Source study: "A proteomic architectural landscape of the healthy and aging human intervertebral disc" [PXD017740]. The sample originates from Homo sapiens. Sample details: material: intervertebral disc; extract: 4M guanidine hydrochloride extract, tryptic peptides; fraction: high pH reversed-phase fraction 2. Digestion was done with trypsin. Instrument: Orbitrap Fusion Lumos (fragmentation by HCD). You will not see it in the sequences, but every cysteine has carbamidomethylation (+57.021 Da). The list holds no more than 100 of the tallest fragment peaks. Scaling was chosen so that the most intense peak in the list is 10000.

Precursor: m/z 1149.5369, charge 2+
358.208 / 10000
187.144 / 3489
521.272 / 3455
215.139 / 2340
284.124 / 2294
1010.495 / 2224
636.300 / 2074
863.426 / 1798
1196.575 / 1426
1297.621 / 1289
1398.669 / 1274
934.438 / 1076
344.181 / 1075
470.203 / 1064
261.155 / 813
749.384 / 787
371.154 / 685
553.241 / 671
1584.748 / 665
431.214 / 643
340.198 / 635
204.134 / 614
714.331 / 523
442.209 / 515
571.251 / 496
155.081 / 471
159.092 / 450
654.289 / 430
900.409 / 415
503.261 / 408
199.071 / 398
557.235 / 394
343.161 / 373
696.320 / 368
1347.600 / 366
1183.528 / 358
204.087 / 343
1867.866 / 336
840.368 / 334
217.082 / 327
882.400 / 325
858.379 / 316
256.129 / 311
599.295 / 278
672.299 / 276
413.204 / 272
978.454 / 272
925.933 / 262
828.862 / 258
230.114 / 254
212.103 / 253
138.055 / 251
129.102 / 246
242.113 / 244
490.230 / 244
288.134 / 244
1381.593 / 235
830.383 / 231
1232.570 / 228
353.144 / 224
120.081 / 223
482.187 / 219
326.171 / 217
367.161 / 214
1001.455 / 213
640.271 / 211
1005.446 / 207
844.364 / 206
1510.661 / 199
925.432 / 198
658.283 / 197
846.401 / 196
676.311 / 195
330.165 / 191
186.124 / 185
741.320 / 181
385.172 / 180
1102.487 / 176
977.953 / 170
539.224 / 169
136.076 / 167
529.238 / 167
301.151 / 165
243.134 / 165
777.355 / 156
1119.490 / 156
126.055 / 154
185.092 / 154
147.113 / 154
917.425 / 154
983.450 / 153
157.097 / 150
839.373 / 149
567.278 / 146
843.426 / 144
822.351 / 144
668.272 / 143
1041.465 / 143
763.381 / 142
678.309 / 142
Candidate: TLESPGEWTTWFNIDYPGGK (99%)
PTMs: none
Elemental formula: C107H148N24O33
Monoisotopic mass: 2297.0641 Da
Bond coverage: 16 of 19
Taxon: Homo sapiens
Peptide ends: one end was not made by the enzyme
Order taken from the database: T1-L2, P5-E7
Peak annotations: [(358.208, "y4"), (187.144, "a2"), (521.272, "y5"), (215.139, "b2"), (284.124, "int. PGE"), (1010.495, "y9"), (636.300, "y6"), (863.426, "y8"), (1196.575, "y10"), (1297.621, "y11"), (1398.669, "y12"), (934.438, "y16²⁺"), (344.181, "b3"), (470.203, "int. PGEW"), (261.155, "y3"), (749.384, "y7"), (371.154, "int. ESPG"), (1584.748, "y13"), (431.214, "b4"), (340.198, "y4-H2O"), (204.134, "y2"), (714.331, "b7"), (571.251, "int. PGEWT"), (155.081, "int. PG"), (159.092, "Imm-W"), (900.409, "b8"), (199.071, "int. ES-H2O"), (343.161, "int. NID"), (696.320, "b7-H2O"), (1867.866, "y16"), (217.082, "int. ES"), (882.400, "b8-H2O"), (672.299, "int. PGEWTT"), (413.204, "b4-H2O"), (978.454, "y17²⁺ M+1"), (925.933, "y16-H2O²⁺ M+1"), (212.103, "int. PGG"), (129.102, "y1-H2O"), (242.113, "int. SPG"), (490.230, "int. FNID"), (288.134, "int. WT"), (120.081, "Imm-F"), (326.171, "b3-H2O"), (1001.455, "b9"), (925.432, "y16-H2O²⁺"), (846.401, "y8-NH3"), (330.165, "int. LES"), (186.124, "y2-H2O"), (977.953, "y17²⁺"), (136.076, "Imm-Y"), (243.134, "int. LE"), (185.092, "int. SP"), (147.113, "y1"), (983.450, "b9-H2O"), (157.097, "int. SP-CO"), (567.278, "b6-H2O")]